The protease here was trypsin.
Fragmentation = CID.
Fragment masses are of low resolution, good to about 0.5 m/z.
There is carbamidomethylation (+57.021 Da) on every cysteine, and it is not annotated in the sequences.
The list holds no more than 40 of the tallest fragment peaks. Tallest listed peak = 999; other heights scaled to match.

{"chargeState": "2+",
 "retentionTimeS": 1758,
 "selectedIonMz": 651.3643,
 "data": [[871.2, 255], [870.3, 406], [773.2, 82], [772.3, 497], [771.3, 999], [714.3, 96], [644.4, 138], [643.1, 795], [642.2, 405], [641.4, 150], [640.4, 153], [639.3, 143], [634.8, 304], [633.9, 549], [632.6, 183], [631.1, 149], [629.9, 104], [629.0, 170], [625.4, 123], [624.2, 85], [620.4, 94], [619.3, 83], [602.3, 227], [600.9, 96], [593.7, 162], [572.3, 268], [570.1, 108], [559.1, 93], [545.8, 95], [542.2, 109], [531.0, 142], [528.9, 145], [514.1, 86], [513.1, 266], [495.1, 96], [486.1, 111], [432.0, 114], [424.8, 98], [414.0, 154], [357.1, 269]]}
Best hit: TGSWVGATGKPLK, 0.99
Explained intensity: 59% | Bonds covered: 8 of 12 | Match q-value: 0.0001 | Measured neutral mass: 1300.714 Da
Marked peaks:
* 357.1 = y3+
* 414.0 = b4-H2O+
* 432.0 = b4+
* 513.1 = b5-H2O+
* 514.1 = b5-H2O+ isotope
* 531.0 = b5+
* 542.2 = y5+
* 570.1 = b6-H2O+
* 572.3 = y11++
* 600.9 = y12++
* 642.2 = precursor-H2O++
* 643.1 = y6+
* 714.3 = y7+
* 771.3 = y8+
* 772.3 = y8+ isotope
* 870.3 = y9+
* 871.2 = y9+ isotope